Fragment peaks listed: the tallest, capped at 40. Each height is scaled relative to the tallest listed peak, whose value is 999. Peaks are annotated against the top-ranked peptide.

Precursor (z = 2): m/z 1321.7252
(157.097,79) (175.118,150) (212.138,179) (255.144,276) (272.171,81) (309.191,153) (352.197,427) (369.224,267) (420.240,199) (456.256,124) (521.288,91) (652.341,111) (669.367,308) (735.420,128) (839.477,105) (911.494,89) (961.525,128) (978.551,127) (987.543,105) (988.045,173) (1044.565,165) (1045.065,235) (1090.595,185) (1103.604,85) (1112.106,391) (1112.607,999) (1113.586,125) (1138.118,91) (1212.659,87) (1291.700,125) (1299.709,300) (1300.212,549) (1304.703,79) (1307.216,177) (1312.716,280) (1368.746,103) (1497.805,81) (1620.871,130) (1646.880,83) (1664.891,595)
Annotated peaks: y1 175.118, y2 272.171, y3 369.224, y4 456.256, y6 669.367, y8 911.494, y10 1113.586, y11 1212.659, y13 1368.746, y16 1664.891, y21 2+ 1112.106, b1 420.240, b2 521.288, b4 735.420, b6 978.551, b16 2+ 987.543, b17 2+ 1044.565, y2-NH3 255.144, y3-NH3 352.197, y6-NH3 652.341, y16-H2O 1646.880, b6-NH3 961.525, precursor-H2O 2+ 1312.716, GV internal 157.097, b16 2+ 13C 988.045, b17 2+ 13C 1045.065, y21 2+ 13C 1112.607
Peptide matches:
1. [+304.2071]-DTLTSRPAQGVVTTLENVSPPR - confident, 99%
Chemical formula: C107[13C]7H193N31[15N]2O38 | Monoisotopic mass: 2641.4360 Da | Precursor error: -0.1 ppm | Intensity explained: 73% | Bonds covered: 14 of 21 | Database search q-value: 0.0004 | Source protein: Fibronectin (FN1, P02751) | Residues: 1888-1909 | Organism: Homo sapiens | Precursor neutral mass: 2641.436 Da | Order taken from the database: L3-T4, S5-R6, P7-Q9, G10-V11, L15-E16

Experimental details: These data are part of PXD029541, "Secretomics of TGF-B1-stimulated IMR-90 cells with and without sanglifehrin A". The sample analysed here came from Homo sapiens. Conditions of this sample: strain: IMR-90; material: lung fibroblast culture supernatant (secretome); method: TMT multiplexed, Orbitrap Fusion Lumos; extract: tryptic peptides. Digestion enzyme: trypsin.